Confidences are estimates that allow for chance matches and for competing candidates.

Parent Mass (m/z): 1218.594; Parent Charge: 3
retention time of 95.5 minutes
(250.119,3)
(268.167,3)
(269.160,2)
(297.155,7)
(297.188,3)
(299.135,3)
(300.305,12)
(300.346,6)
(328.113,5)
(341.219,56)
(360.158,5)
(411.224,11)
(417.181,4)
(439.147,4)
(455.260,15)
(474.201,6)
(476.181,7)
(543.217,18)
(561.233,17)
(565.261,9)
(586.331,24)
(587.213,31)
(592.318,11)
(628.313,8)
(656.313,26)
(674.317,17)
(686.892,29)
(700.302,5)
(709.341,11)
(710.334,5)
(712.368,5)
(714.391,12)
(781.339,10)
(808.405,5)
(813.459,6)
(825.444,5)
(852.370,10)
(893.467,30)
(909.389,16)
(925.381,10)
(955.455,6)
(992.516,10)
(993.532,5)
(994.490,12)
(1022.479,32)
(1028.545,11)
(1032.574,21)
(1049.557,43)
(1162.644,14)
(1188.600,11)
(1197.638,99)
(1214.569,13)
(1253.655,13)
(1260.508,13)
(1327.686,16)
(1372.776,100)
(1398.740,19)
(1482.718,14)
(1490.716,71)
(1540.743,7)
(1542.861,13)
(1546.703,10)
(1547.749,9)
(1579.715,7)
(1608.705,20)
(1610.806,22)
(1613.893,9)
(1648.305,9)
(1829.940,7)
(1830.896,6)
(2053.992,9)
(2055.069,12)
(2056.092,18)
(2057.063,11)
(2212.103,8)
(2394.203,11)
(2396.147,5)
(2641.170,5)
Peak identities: 1372.78 [y13], 1197.64 [y24^2+], 1490.72 [y29^2+], 341.22 [y3], 1049.56 [y10], 587.21 [internal PN[Deamidated]DMQ], 893.47 [y8], 686.89 [y13^2+], 656.31 [b7-H2O], 1610.81 [y32-NH3^2+], 543.22 [b6-H2O], 2056.09 [y20], 561.23 [b6], 674.32 [b7], 455.26 [y4], 1162.64 [y11], 1260.51 [b12], 1542.86 [y15], 1028.55 [y20^2+], 592.32 [y5], 565.26 [internal PGPSPE], 474.20 [b5], 360.16 [b3], 328.11 [internal PN[Deamidated]D], 417.18 [b4], 268.17 [internal GLP]
Interpretation: DLMGGSLPN[Deamidated]DMQPGPSPESEAGLPLLGVGMIHNPPK
Conf.: 0.45
Competing matches: DLMGGSLPNDMQ[Deamidated]PGPSPESEAGLPLLGVGMIHNPPK (0.45)
The site of the modification is ambiguous.
Taxon: Mus musculus

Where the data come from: The sample material stems from Mus musculus. Recorded for this sample: material: nuclear extract; extract: GFP-trap immunoprecipitate. Digestion protease: trypsin. MS2 spectra: HCD, acquired on Q Exactive HF-X.